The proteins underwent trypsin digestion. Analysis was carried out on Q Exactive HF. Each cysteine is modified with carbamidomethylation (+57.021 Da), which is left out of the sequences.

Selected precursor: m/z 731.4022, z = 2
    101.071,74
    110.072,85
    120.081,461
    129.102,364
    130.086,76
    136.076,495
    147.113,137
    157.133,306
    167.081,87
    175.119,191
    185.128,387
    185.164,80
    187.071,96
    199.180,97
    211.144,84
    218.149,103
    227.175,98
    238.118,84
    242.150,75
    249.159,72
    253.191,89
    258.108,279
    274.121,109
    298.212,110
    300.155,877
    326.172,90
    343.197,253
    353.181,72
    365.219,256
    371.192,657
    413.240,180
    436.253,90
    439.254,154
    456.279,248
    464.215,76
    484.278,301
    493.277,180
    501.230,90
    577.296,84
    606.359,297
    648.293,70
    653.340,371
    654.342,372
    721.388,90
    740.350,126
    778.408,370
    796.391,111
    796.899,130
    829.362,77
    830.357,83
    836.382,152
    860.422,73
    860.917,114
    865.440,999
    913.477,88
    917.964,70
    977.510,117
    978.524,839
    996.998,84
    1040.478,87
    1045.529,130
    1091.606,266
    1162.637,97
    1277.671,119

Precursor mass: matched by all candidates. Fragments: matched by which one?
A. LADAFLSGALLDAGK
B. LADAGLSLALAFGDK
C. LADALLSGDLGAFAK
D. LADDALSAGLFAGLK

C, LADALLSGDLGAFAK.

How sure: very strong
Labelled peaks:
- 865.440: y(9)
- 300.155: b(3)
- 978.524: y(10)
- 371.192: b(4)
- 120.081: imm(F)
- 185.128: b(2)
- 778.408: y(8)
- 129.102: y(1)-H2O
- 157.133: a(2)
- 484.278: b(5)
- 606.359: y(6)
- 258.108: internal ADA
- 1091.606: y(11)
- 365.219: y(3)
- 343.197: a(4)
- 456.279: a(5)
- 413.240: internal DALL
- 493.277: y(5)
- 147.113: y(1)
- 1277.671: y(13)
- 298.212: internal ALL
- 218.149: y(2)
- 227.175: internal LL
- 1162.637: y(12)
- 199.180: internal LL-CO
- 187.071: internal AD
- 436.253: y(4)
- 721.388: y(7)
- 130.086: y(1)-NH3
- 242.150: internal LGA
- 353.181: b(4)-H2O